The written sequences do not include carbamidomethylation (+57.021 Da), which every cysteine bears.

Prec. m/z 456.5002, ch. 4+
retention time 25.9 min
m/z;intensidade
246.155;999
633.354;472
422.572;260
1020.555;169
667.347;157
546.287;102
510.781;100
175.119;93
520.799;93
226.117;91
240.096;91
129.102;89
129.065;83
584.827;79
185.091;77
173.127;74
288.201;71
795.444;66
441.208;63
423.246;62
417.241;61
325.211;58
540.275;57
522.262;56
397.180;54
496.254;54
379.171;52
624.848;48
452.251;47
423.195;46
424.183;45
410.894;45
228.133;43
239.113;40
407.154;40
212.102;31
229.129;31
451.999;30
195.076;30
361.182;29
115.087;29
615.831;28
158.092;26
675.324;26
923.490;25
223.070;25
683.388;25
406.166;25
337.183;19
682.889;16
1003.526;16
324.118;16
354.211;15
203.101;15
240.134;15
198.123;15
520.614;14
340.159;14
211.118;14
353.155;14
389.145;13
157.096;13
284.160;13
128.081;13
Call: QQTTVPQKPRQVADAR, very likely, 90%
Chemical formula: C76H131N27O25; Calculated mass: 1821.9809 Da; Precursor error: -5.1 ppm; Bonds covered: 7 of 15; Species: Homo sapiens; Precursor neutral mass: 1821.972 Da
Marked peaks: 246.155 y2, 633.354 y11 2+, 422.572 y11 3+, 667.347 internal PRQVAD, 175.119 y1, 520.799 y9 2+, 226.117 internal PQ, 240.096 b2-NH3, 584.827 y10 2+, 185.091 internal TT-H2O, 441.208 b4-H2O, 540.275 b5-H2O, 452.251 prec-H2O 4+ isotope, 228.133 internal QV, 239.113 b2-H2O, 229.129 a2, 451.999 prec-H2O 4+, 361.182 y3, 158.092 y1-NH3, 683.388 y12 2+ isotope, 682.889 y12 2+, 354.211 internal PQK, 203.101 internal TT, 198.123 internal PQ-CO, 340.159 b3-H2O

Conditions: Sample source (organism): Homo sapiens. Protease for the digest: trypsin. Spectra were acquired by HCD fragmentation.